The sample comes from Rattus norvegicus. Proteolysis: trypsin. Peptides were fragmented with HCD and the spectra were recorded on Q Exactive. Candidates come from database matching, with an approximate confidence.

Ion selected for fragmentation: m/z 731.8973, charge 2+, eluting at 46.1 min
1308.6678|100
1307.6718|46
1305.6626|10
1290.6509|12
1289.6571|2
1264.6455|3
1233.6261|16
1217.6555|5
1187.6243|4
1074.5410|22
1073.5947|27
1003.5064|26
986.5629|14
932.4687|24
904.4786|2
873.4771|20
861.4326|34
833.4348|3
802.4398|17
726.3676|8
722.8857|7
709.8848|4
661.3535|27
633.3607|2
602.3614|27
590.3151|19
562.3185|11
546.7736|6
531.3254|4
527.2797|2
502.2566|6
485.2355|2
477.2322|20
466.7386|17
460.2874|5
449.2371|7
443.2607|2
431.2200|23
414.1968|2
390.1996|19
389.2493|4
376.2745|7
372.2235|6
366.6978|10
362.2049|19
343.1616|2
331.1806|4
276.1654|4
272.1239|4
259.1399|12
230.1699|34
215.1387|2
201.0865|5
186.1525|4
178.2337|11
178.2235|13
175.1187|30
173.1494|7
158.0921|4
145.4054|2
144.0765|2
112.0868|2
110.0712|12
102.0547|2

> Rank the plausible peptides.
(tmt)-C(cam)SLAAEAAALTR
Confidence: 0.99

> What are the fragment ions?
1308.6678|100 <?>
1307.6718|46 <?>
1305.6626|10 <?>
1290.6509|12 <?>
1289.6571|2 <?>
1264.6455|3 <?>
1233.6261|16 <?>
1217.6555|5 <?>
1187.6243|4 <b10>
1074.5410|22 <b9>
1073.5947|27 <y11>
1003.5064|26 <b8>
986.5629|14 <y10>
932.4687|24 <b7>
904.4786|2 <a7>
873.4771|20 <y9>
861.4326|34 <b6>
833.4348|3 <a6>
802.4398|17 <y8>
726.3676|8 <?>
722.8857|7 <prec-H2O++>
709.8848|4 <?>
661.3535|27 <b4>
633.3607|2 <a4>
602.3614|27 <y6>
590.3151|19 <b3>
562.3185|11 <a3>
546.7736|6 <?>
531.3254|4 <y5>
527.2797|2 <?>
502.2566|6 <?>
485.2355|2 <?>
477.2322|20 <b2>
466.7386|17 <?>
460.2874|5 <y4>
449.2371|7 <a2>
443.2607|2 <y4-NH3>
431.2200|23 <?>
414.1968|2 <?>
390.1996|19 <b1>
389.2493|4 <y3>
376.2745|7 <?>
372.2235|6 <y3-NH3>
366.6978|10 <?>
362.2049|19 <a1>
343.1616|2 <internal AAEA>
331.1806|4 <?>
276.1654|4 <y2>
272.1239|4 <internal AAE>
259.1399|12 <y2-NH3>
230.1699|34 <cleaved tag>
215.1387|2 <internal LT>
201.0865|5 <internal AE>
186.1525|4 <?>
178.2337|11 <?>
178.2235|13 <?>
175.1187|30 <y1>
173.1494|7 <?>
158.0921|4 <y1-NH3>
145.4054|2 <?>
144.0765|2 <?>
112.0868|2 <Imm-R-NH3>
110.0712|12 <?>
102.0547|2 <Imm-E>

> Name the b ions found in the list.
b1, b2, b3, b4, b6, b7, b8, b9 and b10.

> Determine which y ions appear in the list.
y1, y2, y3, y4, y5, y6, y8, y9, y10 and y11.